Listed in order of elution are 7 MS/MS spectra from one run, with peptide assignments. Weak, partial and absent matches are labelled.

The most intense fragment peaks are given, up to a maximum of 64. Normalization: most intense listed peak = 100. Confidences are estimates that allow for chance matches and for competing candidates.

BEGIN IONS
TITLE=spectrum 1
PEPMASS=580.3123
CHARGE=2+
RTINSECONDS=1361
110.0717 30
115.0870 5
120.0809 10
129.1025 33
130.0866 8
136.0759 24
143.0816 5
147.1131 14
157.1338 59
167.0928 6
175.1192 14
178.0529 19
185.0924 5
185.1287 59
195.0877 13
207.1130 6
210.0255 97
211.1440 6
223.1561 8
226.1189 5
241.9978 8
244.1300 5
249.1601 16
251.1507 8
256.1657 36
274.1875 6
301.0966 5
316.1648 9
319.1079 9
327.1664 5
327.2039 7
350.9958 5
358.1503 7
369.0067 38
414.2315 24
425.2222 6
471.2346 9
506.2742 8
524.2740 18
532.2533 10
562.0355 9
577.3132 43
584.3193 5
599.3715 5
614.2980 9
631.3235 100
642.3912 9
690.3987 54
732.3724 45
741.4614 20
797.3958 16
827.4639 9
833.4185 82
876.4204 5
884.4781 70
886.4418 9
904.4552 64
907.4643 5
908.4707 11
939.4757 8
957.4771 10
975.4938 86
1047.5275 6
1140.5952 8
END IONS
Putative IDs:
* ALAATTPMERV | 0.99
Calculated monoisotopic mass: 1158.6067 Da
Cleavages seen: 6 of 10
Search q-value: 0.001
Fragment ions:
internal AA-CO 115.09
internal AA 143.08
a2 157.13
b2 185.13
internal AAT-H2O 226.12
internal AAT 244.13
b3 256.17
y2 274.19
y5++ 316.16
b4 327.20
y5-NH3 614.30
y5 631.32
y6 732.37
y7 833.42
b9 886.44
y8 904.46
y9-H2O 957.48
y9 975.49

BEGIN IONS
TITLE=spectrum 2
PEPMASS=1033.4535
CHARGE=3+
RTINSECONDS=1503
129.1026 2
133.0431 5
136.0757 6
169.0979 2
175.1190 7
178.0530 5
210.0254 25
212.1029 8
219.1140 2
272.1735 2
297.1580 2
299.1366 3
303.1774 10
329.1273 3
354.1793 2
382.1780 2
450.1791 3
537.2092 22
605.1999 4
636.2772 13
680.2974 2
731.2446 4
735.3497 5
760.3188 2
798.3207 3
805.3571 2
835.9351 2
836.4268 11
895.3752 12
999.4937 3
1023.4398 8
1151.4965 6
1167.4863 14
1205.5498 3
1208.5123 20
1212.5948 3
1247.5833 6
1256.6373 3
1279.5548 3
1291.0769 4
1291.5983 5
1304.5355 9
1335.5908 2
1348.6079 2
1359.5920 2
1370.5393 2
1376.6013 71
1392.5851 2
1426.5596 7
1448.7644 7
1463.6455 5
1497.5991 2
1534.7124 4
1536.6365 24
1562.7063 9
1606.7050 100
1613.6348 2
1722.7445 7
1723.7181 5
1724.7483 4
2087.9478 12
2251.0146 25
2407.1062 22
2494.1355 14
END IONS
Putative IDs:
* C[Pyro-carbamidomethyl]YPNSSGVYRPAGAVC[Carbamidomethyl]PAGQQC[Carbamidomethyl]VVSC[Carbamidomethyl]DR | 0.70
Fragment ions:
imm. C(cam) 133.04
imm. Y 136.08
internal PA 169.10
y1 175.12
internal PN 212.10
internal PAGA 297.16
internal PNS 299.14
internal C[Carbamidomethyl]PA 329.13
internal PAGQ 354.18
y3 450.18
y4 537.21
b5 605.20
y5 636.28
y12-NH3++ 680.30
b7-H2O 731.24
y6 735.35
y13-NH3++ 760.32
y7 895.38
y8 1023.44
y9 1151.50
b10 1167.49
y10 1208.51
y23++ 1247.58
y11 1279.55
y24++ 1291.08
b12 1335.59
y12-NH3 1359.59
y12 1376.60
b13 1392.59
b14 1463.65
a15 1534.71
y13 1536.64
b15 1562.71
b16 1722.74
y19 2087.95
y20 2251.01
y22 2407.11
y23 2494.14

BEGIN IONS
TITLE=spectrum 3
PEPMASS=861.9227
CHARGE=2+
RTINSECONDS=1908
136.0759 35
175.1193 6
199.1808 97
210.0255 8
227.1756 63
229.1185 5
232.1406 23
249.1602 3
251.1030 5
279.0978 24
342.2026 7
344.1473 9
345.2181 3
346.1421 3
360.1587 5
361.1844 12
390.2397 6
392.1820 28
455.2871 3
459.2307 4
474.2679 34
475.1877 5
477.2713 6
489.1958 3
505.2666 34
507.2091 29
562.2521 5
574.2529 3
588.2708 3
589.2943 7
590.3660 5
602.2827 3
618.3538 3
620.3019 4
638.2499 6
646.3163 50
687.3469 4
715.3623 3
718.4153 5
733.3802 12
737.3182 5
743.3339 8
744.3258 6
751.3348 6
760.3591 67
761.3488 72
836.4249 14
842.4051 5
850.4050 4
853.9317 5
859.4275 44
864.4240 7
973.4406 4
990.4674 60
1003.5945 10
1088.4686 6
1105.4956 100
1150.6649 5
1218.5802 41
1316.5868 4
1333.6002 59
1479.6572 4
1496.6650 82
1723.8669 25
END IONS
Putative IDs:
* LIYDLDMVNGDVE[Methyl]GR | 0.30
* LIYDLDMVNGD[Methyl]VEGR | 0.20
Fragment ions for the first candidate:
imm. Y 136.08
y1 175.12
a2 199.18
b2 227.18
internal DL 229.12
y2 232.14
internal YD-CO 251.10
internal YD 279.10
internal DLD 344.15
internal DMV 346.14
internal LDM 360.16
b3 390.24
internal IYD 392.18
internal LDMV 459.23
y4 474.27
internal DLDM 475.19
a4 477.27
b4 505.27
internal YDLD 507.21
y5 589.29
b5 618.35
y6 646.32
b6-H2O 715.36
b6 733.38
y7-NH3 743.33
y7 760.36
a7 836.42
y8-NH3 842.41
y8 859.43
b7 864.42
y9-NH3 973.44
y9 990.47
y10-NH3 1088.47
y10 1105.50
y11 1218.58
y12-NH3 1316.59
y12 1333.60
y13 1496.67

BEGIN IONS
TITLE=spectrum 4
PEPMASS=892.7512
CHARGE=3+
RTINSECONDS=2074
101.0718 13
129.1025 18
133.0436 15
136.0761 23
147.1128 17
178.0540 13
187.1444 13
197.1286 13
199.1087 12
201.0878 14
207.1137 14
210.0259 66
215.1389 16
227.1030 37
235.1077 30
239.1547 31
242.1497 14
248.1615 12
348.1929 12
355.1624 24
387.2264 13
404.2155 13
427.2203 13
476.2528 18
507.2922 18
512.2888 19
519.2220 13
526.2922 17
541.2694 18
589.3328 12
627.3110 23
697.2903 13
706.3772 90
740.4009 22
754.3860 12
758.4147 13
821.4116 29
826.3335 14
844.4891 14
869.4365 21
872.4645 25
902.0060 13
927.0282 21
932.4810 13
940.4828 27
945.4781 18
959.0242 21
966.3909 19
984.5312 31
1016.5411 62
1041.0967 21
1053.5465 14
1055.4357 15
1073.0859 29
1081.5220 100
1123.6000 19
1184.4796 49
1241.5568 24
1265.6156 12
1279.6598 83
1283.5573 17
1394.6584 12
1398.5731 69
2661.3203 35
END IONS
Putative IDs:
* AYIQIMTPEQASTC[Carbamidomethyl]PYDPFDVTK at M+1 | 0.90
Calculated monoisotopic mass: 2674.2295 Da
Cleavages seen: 9 of 22
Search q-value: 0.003
Fragment ions:
imm. Q 101.07
y1-H2O 129.10
imm. C(cam) 133.04
imm. Y 136.08
y1 147.11
a2 207.11
b2 235.11
y2 248.16
b3 348.19
internal PEQ 355.16
b4 476.25
y9++ 541.27
b5 589.33
y6 706.38
y9 1081.52
y10 1241.56

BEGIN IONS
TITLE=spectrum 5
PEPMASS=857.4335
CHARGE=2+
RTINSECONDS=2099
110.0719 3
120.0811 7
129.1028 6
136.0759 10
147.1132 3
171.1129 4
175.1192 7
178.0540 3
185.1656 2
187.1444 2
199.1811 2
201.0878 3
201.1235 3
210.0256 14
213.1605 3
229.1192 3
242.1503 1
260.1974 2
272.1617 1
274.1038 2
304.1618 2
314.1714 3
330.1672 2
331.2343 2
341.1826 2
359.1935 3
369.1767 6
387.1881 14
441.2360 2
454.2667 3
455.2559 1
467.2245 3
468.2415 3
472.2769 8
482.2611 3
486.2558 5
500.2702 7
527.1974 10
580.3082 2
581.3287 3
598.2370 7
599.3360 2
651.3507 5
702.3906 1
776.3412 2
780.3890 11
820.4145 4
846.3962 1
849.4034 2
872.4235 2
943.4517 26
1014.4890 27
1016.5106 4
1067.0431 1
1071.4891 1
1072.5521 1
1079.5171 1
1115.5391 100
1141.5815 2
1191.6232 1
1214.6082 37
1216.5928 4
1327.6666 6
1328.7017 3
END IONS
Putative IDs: unidentified

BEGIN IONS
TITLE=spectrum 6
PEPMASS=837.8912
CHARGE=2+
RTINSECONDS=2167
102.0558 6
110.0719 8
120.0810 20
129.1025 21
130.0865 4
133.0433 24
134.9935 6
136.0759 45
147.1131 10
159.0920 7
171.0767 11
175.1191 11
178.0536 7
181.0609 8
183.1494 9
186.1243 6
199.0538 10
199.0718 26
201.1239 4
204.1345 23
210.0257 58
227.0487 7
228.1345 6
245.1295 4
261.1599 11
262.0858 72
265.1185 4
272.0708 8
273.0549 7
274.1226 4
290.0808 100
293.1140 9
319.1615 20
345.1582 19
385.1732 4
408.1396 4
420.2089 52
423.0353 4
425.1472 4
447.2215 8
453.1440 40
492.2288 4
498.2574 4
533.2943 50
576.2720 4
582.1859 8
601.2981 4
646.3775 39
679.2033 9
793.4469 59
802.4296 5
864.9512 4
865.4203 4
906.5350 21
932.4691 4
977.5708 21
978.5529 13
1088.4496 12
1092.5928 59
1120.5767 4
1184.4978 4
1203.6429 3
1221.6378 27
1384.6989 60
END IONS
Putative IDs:
* C[Carbamidomethyl]EYEDALFLLTDGK at M+1 | 0.99
Calculated monoisotopic mass: 1672.7654 Da
Cleavages seen: 12 of 13
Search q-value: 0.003
Fragment ions:
imm. E 102.06
imm. F 120.08
y1-H2O 129.10
y1-NH3 130.09
a1 133.04
imm. Y 136.08
y1 147.11
y2-H2O 186.12
y2 204.13
internal LF 261.16
a2 262.09
internal EY-CO 265.12
b2-H2O 272.07
b2 290.08
internal EY 293.11
y3 319.16
internal YED 408.14
y4 420.21
a3 425.15
internal DALF 447.22
b3 453.14
y5 533.29
b4 582.19
y6 646.38
b5-H2O 679.20
y7 793.45
y8 906.54
y9 977.57
y10 1092.59
y11 1221.64
y12 1384.70

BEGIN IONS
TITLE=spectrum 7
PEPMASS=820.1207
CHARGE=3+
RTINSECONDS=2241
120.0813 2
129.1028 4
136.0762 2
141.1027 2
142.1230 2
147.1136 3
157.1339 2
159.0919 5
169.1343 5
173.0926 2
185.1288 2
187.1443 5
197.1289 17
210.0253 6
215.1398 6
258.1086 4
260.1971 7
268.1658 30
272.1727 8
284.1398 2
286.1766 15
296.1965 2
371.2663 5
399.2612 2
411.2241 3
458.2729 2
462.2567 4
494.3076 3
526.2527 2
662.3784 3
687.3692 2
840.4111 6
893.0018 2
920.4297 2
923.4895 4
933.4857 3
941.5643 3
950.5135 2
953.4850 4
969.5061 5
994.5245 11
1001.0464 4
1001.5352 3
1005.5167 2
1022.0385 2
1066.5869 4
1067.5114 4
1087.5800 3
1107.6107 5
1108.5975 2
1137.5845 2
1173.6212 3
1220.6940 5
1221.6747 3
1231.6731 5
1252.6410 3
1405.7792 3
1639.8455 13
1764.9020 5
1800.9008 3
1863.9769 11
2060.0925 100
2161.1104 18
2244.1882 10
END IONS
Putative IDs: unknown

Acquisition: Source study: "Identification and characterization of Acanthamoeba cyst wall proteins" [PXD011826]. Sample from Acanthamoeba castellanii str. Neff. The sample: strain: Neff; material: purified mature cyst walls. Proteins were proteolysed with trypsin.